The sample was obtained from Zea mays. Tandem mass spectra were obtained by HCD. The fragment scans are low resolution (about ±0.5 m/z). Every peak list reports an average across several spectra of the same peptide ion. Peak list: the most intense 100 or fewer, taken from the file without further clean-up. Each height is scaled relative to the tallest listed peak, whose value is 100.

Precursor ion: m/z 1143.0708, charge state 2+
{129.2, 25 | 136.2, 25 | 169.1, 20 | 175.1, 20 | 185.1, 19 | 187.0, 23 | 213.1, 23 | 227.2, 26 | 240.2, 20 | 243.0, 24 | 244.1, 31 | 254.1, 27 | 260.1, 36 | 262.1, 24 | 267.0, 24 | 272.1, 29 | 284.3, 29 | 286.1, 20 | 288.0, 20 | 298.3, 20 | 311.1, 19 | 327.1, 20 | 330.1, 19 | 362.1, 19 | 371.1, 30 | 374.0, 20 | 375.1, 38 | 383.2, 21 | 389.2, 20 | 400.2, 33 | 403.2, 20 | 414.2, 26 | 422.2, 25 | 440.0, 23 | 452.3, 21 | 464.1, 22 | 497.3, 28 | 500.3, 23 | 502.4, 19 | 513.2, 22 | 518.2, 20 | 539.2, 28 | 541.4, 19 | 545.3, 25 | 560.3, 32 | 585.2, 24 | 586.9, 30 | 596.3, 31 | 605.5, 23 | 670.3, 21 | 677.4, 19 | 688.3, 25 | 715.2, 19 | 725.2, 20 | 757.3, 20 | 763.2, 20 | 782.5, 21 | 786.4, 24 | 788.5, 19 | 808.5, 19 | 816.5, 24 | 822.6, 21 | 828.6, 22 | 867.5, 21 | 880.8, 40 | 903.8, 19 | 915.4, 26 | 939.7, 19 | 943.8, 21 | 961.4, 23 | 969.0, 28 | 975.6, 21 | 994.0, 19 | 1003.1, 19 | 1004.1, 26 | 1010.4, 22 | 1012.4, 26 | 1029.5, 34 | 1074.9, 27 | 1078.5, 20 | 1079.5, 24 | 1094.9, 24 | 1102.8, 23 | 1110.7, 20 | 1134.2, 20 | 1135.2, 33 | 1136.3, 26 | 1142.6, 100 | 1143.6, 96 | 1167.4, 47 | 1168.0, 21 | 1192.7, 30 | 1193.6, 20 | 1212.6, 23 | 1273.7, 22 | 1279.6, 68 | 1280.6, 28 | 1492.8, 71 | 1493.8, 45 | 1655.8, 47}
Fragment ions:
y1	175.1
y2	262.1
y3	375.1
y5	560.3
y6	688.3
y7	816.5
y8	915.4
y9	1029.5
y10	1192.7
y11	1279.6
y14	1492.8
y15	1655.8
y15^2	828.6
b3	272.1
b4	371.1
y6-H2O	670.3
b3-H2O	254.1
b5-H2O	513.2
a3	244.1
a8	822.6
p-H2O^2	1134.2
immonium Y	136.2
y10 iso1	1193.6
y11 iso1	1280.6
y14 iso1	1493.8
Assignment: LGTVC(cam)VYGGVSYNVQQNALSR
Estimated confidence: 99%
Chemical formula: C98H157N29O32S | Calculated monoisotopic mass: 2284.1270 Da | Bond coverage: 14 of 20